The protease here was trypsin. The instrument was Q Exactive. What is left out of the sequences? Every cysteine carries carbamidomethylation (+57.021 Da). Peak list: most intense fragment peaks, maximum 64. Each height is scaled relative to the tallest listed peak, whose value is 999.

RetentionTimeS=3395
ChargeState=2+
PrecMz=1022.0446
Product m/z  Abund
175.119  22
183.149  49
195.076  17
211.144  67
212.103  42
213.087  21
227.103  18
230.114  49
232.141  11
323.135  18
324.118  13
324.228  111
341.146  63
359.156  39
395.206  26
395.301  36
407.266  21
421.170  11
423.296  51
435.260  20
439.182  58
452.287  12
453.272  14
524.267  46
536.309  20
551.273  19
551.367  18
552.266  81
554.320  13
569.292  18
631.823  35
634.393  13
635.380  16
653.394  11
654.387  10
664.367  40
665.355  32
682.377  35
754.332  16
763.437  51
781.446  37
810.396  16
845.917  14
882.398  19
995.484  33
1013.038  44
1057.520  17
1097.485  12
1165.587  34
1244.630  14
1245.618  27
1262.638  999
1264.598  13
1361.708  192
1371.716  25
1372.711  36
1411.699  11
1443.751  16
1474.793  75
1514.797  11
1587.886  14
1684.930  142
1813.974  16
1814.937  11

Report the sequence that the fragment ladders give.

At charge 2+, a precursor m/z of 1022.0446 gives a neutral mass of 2042.075 Da.

y ions: C-terminus first, starting mass water plus a proton (19.018):
y1 175.119: +156.101 = R
y2 232.141: +57.022 = G
y3 395.206: +163.065 = Y
y ion 754.332: +359.126 = an unresolved gap
y ion 882.398: +128.066 = Q
y ion 995.484: +113.086 = L/I
y ion 1165.587: +170.103 = a mass that would fit A + V, or G + L/I
y ion 1262.638: +97.051 = P
y ion 1361.708: +99.070 = V
y ion 1474.793: +113.085 = L/I
y ion 1587.886: +113.093 = L/I
y ion 1684.930: +97.044 = P
y ion 1813.974: +129.044 = E
Interval from the last y ion to the full peptide (MH+): 229.11 = a mass that would fit Q + T

b series, N-terminal residue first, counted from a proton (1.007):
b2 230.114: +229.107 = a mass that would fit Q + T
b3 359.156: +129.042 = E
b5 569.292: +210.136 = a mass that would fit L/I + P
b6 682.377: +113.085 = L/I
b7 781.446: +99.069 = V

These singly charged ions give only part of the sequence: [229.107 Da]EPLLVP[170.103 Da]LQ[359.126 Da]YGR. L stands for leucine or isoleucine, which have the same mass.

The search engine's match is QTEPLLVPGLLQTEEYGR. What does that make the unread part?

229.107: QT, 229.106 by calculation
170.103: GL, 170.106 by calculation
359.126: TEE, 359.133 by calculation
Peptide mass: 2042.068 Da (calculated).

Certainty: 99%
Ions assigned: {"y11": 1262.64, "y12": 1361.71, "y15": 1684.93, "internal-PLL": 324.23, "b5-NH3": 552.27, "y13": 1474.79, "internal-PL": 211.14, "b3-H2O": 341.15, "b4-NH3": 439.18, "internal-PLLV": 423.30, "b7-H2O": 763.44, "internal-PL-CO": 183.15, "b2": 230.11, "parent-H2O^2": 1013.04, "b2-H2O": 212.10, "b6-H2O": 664.37, "b3": 359.16, "b7": 781.45, "y11^2": 631.82, "b6": 682.38, "y10": 1165.59, "y8": 995.48, "b6-NH3": 665.36, "y11-NH3": 1245.62, "y3": 395.21, "y1": 175.12, "b2-NH3": 213.09, "y7": 882.40, "internal-EP": 227.10, "b5": 569.29, "y6": 754.33, "y16": 1813.97, "y11-H2O": 1244.63, "internal-EPLL": 453.27, "y14": 1587.89, "y2": 232.14, "a6": 654.39}